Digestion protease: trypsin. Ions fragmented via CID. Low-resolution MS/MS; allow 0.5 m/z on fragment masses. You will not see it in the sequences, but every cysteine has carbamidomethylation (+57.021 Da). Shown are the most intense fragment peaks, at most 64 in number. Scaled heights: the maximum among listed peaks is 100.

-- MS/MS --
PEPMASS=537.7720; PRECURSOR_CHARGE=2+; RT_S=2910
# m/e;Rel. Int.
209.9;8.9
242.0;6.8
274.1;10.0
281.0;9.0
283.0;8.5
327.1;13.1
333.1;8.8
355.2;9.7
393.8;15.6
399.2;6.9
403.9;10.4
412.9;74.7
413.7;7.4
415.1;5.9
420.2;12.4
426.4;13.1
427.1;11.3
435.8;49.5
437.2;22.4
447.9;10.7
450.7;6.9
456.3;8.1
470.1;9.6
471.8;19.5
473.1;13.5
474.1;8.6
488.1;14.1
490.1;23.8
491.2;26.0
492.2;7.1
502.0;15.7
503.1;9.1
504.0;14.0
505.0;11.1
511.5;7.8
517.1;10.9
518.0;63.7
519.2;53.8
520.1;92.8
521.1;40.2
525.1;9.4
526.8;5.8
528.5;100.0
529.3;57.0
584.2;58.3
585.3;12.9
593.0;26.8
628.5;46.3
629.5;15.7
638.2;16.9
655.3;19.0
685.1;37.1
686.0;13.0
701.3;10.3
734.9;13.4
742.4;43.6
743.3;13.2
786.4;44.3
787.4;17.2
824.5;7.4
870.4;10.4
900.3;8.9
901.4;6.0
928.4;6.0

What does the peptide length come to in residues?
A total of 9 residues.

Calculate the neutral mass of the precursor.
1073.529 Da [(m/z − 1.00728) × 2].

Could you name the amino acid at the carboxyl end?
Arginine, symbol R.

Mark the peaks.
[(274.1, "y2"), (333.1, "b3"), (420.2, "b4 or y3-NH3"), (435.8, "y7++"), (437.2, "y3"), (473.1, "b5-H2O"), (491.2, "b5"), (492.2, "b5 isotope"), (528.5, "precursor-H2O++"), (584.2, "y4"), (585.3, "y4 isotope"), (638.2, "b6"), (655.3, "y5"), (742.4, "y6"), (743.3, "y6 isotope"), (870.4, "y7"), (900.3, "b8"), (901.4, "b8 isotope")]

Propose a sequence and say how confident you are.
GFQSAFYVR (prob. 0.99)